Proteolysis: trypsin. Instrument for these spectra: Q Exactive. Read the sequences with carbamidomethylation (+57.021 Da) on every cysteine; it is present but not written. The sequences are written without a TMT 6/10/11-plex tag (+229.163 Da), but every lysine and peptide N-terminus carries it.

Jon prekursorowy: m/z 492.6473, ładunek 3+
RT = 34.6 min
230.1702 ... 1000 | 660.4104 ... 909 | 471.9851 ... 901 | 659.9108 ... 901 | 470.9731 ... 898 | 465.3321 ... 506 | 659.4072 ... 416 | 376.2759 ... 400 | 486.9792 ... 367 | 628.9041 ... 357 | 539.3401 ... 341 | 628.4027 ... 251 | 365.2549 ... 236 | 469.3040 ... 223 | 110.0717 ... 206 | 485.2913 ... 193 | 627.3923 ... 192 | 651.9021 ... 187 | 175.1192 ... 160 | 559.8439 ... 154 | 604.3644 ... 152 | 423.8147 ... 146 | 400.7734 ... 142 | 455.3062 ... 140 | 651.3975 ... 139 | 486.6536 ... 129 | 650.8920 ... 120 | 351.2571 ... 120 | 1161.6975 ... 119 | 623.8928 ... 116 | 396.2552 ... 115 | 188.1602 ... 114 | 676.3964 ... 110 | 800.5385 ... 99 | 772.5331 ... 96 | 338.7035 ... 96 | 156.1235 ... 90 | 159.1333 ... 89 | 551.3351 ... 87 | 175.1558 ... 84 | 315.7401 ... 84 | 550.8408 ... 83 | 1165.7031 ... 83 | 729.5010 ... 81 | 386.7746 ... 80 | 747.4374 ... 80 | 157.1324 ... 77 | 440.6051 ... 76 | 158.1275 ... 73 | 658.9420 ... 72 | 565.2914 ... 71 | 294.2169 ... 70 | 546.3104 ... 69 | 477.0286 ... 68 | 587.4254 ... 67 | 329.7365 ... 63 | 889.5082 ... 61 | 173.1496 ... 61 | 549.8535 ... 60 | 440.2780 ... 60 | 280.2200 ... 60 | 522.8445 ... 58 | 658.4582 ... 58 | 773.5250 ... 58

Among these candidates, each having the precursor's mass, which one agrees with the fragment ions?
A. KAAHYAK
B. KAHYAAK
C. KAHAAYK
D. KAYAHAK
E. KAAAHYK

Answer: E

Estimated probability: 99%
Ion assignments: {"immonium H": 110.0717, "cleaved tag": 230.1702, "b1^2+": 294.2169, "b2^2+": 329.7365, "y3^2+": 338.7035, "b3^2+": 365.2549, "y1": 376.2759, "b4^2+": 400.7734, "b5^2+": 469.3040, "precursor-17^3+": 486.9792, "y2": 539.3401, "b6^2+": 550.8408, "b1": 587.4254, "b2": 658.4582, "y3": 676.3964, "b3": 729.5010, "y4": 747.4374, "b4": 800.5385, "y6": 889.5082}